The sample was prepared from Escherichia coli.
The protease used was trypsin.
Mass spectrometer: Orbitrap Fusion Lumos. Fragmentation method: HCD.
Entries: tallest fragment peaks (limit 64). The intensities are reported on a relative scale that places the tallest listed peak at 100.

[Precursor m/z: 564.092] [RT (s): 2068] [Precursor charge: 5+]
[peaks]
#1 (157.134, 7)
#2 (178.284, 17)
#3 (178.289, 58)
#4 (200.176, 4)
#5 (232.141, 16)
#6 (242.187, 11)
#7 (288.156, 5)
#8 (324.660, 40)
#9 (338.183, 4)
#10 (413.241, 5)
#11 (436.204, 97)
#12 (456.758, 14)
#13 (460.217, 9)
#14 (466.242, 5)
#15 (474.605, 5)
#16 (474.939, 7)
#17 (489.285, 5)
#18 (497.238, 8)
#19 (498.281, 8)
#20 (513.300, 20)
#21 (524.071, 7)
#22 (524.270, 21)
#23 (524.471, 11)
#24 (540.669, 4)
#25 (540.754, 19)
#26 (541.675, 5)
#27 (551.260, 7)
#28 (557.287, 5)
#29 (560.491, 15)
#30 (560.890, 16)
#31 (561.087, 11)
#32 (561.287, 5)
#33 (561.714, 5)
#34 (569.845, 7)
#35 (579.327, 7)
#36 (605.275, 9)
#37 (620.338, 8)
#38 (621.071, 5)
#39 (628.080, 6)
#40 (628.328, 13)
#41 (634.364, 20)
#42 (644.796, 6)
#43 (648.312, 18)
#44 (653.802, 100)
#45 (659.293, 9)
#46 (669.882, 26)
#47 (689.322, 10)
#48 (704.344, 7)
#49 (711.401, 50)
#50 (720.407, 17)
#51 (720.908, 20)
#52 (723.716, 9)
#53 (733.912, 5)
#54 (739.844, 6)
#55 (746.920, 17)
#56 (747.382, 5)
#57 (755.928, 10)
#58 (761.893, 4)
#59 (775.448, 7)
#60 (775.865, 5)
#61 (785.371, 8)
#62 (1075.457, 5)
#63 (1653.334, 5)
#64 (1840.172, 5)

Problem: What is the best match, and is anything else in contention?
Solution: LSHGALPVHLIEATAPESHAHPGFDGR
Certainty: 99%
Alternative assignments: none

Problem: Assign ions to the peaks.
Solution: 232.141 -> y2 | 324.660 -> y6(2+) | 338.183 -> b3 | 436.204 -> y12(3+) | 456.758 -> b9(2+) | 466.242 -> b5 | 497.238 -> y9(2+) | 513.300 -> b10(2+) | 524.071 -> y25(5+) | 524.270 -> y25(5+) iso1 | 524.471 -> y25(5+) iso2 | 540.754 -> y10(2+) | 551.260 -> y5 | 560.491 -> p-18(5+) | 569.845 -> b11(2+) | 579.327 -> b6 | 605.275 -> y11(2+) | 634.364 -> b12(2+) | 644.796 -> y12-18(2+) | 648.312 -> y6 | 653.802 -> y12(2+) | 659.293 -> int(PESHAH) | 669.882 -> b13(2+) | 689.322 -> y13(2+) | 711.401 -> b14-18(2+) | 720.407 -> b14(2+) | 720.908 -> b14(2+) iso1 | 723.716 -> b21(3+) | 739.844 -> y14(2+) | 746.920 -> b15-18(2+) | 755.928 -> b15(2+) | 775.448 -> b8 | 785.371 -> y7